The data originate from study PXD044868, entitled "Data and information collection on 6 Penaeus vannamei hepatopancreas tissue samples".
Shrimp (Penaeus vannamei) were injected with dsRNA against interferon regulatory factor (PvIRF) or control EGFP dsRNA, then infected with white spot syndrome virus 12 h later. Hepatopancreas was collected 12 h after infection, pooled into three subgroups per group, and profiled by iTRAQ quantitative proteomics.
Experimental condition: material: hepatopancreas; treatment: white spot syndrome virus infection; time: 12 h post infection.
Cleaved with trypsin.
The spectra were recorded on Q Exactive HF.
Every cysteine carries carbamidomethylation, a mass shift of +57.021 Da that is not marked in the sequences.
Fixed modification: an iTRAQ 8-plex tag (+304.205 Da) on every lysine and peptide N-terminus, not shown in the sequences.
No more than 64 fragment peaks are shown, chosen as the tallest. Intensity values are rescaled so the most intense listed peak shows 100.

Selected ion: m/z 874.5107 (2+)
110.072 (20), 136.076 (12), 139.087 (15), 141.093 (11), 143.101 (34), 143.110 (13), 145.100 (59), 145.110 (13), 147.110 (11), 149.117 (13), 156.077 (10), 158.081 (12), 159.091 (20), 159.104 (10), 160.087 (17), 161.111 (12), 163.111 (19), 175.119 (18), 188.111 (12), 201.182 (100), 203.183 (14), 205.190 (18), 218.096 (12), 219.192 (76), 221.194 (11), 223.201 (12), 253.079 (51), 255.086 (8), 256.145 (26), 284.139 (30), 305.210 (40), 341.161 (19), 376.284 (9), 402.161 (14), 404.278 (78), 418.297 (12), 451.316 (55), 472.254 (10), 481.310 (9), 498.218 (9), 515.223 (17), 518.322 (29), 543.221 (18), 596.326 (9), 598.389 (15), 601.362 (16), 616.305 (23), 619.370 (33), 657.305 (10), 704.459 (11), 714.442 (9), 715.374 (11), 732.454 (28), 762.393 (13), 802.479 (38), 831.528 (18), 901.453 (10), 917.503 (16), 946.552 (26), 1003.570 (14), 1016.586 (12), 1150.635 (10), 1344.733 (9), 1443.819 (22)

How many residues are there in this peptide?
Its length is 10 residues.

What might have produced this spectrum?
VNTIVDGFFK
Estimated probability: 99%

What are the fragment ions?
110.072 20 ?
136.076 12 ?
139.087 15 ?
141.093 11 ?
143.101 34 ?
143.110 13 ?
145.100 59 ?
145.110 13 ?
147.110 11 ?
149.117 13 ?
156.077 10 ?
158.081 12 ?
159.091 20 ?
159.104 10 ?
160.087 17 ?
161.111 12 ?
163.111 19 ?
175.119 18 ?
188.111 12 ?
201.182 100 ?
203.183 14 ?
205.190 18 ?
218.096 12 ?
219.192 76 ?
221.194 11 ?
223.201 12 ?
253.079 51 ?
255.086 8 ?
256.145 26 ?
284.139 30 ?
305.210 40 cleaved tag
341.161 19 ?
376.284 9 a1
402.161 14 ?
404.278 78 b1
418.297 12 ?
451.316 55 y1
472.254 10 ?
481.310 9 ?
498.218 9 ?
515.223 17 ?
518.322 29 b2
543.221 18 ?
596.326 9 ?
598.389 15 y2
601.362 16 b3-18
616.305 23 ?
619.370 33 b3
657.305 10 ?
704.459 11 a4
714.442 9 b4-18
715.374 11 ?
732.454 28 b4
762.393 13 ?
802.479 38 y4
831.528 18 b5
901.453 10 ?
917.503 16 y5
946.552 26 b6
1003.570 14 b7
1016.586 12 y6
1150.635 10 b8
1344.733 9 y9
1443.819 22 ?

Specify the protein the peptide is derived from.
Beta-1,3-glucan-binding protein (C7M84_011251, A0A423T231), residues 5 to 14.

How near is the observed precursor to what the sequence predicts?
The theoretical m/z is 874.5138, which gives an error of -3.5 ppm.

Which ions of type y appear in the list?
y1, y2, y4, y5, y6 and y9.

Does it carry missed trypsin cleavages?
No missed sites.